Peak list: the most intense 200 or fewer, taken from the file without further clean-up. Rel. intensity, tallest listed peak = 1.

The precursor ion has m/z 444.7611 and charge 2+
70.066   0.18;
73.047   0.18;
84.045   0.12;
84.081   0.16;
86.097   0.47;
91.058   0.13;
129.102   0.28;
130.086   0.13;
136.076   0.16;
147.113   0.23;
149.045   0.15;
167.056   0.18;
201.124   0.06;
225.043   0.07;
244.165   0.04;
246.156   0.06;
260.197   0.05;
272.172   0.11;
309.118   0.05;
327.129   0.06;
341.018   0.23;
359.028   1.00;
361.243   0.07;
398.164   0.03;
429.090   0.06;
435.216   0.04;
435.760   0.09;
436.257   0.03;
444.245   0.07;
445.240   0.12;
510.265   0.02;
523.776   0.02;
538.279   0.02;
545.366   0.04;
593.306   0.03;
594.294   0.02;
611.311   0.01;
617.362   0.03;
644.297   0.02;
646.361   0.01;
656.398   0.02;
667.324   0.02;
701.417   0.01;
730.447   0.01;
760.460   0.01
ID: QSQALTLK (secure)
Molecular formula: C38H69N11O13
Theoretical neutral mass: 887.5076 Da
Mass error: +0.0 ppm
Intensity explained: 36%
Protein: Nucleoporin NUP188 (Nup188, Q6ZQH8)
Protein positions: 117-124
Organism: Mus musculus
Order taken from the database: S2-Q3, A4-L5
Annotated peaks: Imm-Q-17 = 84.05, Imm-K-17 = 84.08, Imm-L/I = 86.10, y1-18 = 129.10, y1-17 = 130.09, y1 = 147.11, y2 = 260.20, b3-17 = 327.13, y3 = 361.24, b4-17 = 398.16, precursor-18(2+) = 435.76, b5-18 = 510.27, y5 = 545.37, b6-18 = 611.31, y6-17 = 656.40, y7 = 760.46

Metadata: Organism of origin: Mus musculus. Recorded for this sample: material: nuclear extract; extract: GFP-trap immunoprecipitate. Digested with trypsin. Which instrument and fragmentation? Q Exactive HF-X and HCD.